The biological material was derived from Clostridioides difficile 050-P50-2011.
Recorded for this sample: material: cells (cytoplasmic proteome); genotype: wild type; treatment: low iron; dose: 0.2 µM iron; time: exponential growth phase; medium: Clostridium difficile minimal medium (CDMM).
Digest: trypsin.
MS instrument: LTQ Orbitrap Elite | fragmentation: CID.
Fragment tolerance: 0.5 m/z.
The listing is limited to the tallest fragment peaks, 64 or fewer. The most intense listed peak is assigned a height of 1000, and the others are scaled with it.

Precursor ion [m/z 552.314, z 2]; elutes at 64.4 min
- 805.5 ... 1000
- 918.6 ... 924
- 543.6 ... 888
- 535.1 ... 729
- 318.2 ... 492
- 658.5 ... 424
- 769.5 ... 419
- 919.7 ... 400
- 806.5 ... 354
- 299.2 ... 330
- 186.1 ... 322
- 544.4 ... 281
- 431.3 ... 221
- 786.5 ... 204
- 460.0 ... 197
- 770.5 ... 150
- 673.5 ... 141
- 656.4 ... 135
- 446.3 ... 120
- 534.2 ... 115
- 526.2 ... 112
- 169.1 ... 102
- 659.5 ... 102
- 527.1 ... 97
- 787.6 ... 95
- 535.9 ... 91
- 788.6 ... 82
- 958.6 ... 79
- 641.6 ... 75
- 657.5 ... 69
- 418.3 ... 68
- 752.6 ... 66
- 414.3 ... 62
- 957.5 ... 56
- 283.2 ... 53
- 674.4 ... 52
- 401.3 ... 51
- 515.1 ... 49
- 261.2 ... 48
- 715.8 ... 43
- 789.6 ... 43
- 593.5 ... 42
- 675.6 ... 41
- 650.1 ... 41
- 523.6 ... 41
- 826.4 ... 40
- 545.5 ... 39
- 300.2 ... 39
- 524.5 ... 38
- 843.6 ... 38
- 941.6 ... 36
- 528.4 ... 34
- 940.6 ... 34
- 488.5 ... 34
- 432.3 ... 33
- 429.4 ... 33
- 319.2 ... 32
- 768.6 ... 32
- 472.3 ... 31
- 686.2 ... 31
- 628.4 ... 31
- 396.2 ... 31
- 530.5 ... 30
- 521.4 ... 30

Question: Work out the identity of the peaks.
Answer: 261.2 [y2+], 318.2 [y3+], 431.3 [y4+], 544.4 [y5+], 658.5 [y6+], 805.5 [y7+], 918.6 [y8+], 460.0 [y8++], 186.1 [b2+], 299.2 [b3+], 446.3 [b4+], 673.5 [b6+], 786.5 [b7+], 843.6 [b8+], 957.5 [b9+], 414.3 [y4-NH3+], 169.1 [b2-NH3+], 429.4 [b4-NH3+], 656.4 [b6-NH3+], 768.6 [b7-H2O+], 769.5 [b7-NH3+], 826.4 [b8-NH3+], 940.6 [b9-NH3+], 418.3 [a4+], 543.6 [p-H2O++], 432.3 [y4+ 13C], 545.5 [y5+ 13C], 657.5 [b6-NH3+ 13C], 659.5 [y6+ 13C], 674.4 [b6+ 13C], 770.5 [b7-NH3+ 13C], 787.6 [b7+ 13C], 806.5 [y7+ 13C], 919.7 [y8+ 13C]

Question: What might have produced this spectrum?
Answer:
  GQLFNLLGNK (firm)